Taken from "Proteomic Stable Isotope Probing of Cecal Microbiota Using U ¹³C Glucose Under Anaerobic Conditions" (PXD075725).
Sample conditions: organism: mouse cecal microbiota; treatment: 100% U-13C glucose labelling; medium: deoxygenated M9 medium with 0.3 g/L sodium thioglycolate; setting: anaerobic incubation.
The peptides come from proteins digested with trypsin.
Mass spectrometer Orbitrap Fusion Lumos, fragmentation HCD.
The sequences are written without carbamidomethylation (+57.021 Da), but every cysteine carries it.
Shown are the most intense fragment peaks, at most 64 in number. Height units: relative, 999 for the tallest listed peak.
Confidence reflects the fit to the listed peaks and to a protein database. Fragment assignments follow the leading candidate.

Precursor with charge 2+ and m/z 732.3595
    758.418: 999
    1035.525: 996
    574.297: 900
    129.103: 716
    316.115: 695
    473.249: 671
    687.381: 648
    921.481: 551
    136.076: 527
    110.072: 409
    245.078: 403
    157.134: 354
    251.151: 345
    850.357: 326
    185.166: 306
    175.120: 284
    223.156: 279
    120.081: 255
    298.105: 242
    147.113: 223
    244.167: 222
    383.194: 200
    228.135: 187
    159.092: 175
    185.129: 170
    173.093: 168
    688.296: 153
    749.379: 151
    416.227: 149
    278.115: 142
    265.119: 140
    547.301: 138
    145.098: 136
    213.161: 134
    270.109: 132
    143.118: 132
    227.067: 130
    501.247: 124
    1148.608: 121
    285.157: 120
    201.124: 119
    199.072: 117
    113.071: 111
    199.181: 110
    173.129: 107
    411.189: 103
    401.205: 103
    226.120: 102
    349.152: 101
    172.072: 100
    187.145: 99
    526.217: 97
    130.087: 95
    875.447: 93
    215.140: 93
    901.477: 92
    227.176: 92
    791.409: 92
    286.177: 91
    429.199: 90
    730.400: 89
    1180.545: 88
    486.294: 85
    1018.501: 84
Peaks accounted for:
mz,ion
175.120,y1 +R
416.227,y4 +PSG
473.249,y5 +G
574.297,y6 +T
687.381,y7 +I
758.418,y8 +A
921.481,y9 +Y
1035.525,y10 +N
1148.608,y11 +I
245.078,b2 +ED
316.115,b3 +A
429.199,b4 +I
1018.501,y10-NH3
227.067,b2-H2O
298.105,b3-H2O
411.189,b4-H2O
526.217,b5-NH3
688.296,b6-H2O
401.205,a4
157.134,int AI-CO
185.129,int AI
187.145,int IT-CO
215.140,int IT
228.135,int IN
278.115,int NY
286.177,int AIT
349.152,int NYA
136.076,imm(Y)
Assignment: EDAINYAITGPSGR
Probability correct: 0.99
Alternative assignments: n/a
Molecular formula: C62H98N18O23 | Matched intensity: 59%
Apparently also in the isolation window: NGLTDSQMAPFQR, 2+, precursor 732.85. Ions: b2 172.072, b3 285.157, y4 547.301, y6 749.379, y10 1180.545